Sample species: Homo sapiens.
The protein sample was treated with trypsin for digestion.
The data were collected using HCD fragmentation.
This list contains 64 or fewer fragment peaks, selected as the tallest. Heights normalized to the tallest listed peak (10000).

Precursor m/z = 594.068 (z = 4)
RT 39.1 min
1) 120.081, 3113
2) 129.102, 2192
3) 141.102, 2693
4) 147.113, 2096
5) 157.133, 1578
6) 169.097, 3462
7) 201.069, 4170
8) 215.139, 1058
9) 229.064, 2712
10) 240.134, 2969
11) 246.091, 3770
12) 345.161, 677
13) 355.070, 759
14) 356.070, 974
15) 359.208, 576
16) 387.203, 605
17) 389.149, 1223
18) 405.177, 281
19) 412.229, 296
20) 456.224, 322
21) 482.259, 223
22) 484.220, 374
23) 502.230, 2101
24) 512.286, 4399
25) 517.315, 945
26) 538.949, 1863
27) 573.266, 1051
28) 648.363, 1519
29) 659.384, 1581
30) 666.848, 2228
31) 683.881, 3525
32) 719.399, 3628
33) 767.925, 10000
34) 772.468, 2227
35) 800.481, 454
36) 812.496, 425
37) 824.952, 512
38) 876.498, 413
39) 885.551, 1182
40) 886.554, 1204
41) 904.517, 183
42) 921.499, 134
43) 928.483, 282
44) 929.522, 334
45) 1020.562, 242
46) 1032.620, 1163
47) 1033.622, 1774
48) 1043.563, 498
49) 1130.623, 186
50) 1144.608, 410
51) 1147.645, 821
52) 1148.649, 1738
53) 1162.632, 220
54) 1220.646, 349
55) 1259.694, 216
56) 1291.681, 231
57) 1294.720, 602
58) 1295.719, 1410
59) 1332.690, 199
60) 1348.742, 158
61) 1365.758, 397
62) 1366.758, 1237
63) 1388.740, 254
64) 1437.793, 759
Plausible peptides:
1) ALC[+57.0215]LDLLELSTTNEIFKQHK [90%]
Formula: C105H173N27O33S; Monoisotopic mass: 2372.2410 Da; Explained intensity: 17%; Bond coverage: 10 of 19; Protein: Utrophin (UTRN, P46939); Species: Homo sapiens; Stretches of unproven order: A1-C3, L4-D5, L6-E8, S10-T11, I15-K17, Q18-H19
Assigned peaks: y1 (147.11) | y3 (412.23) | y6 (800.48) | y7 (929.52) | y8 (1043.56) | y9 (1144.61) | y11 (1332.69) | y11^2+ (666.85) | b3 (345.16) | b5 (573.27) | b8 (928.48) | y1-H2O (129.10) | a2 (157.13) | imm. F (120.08)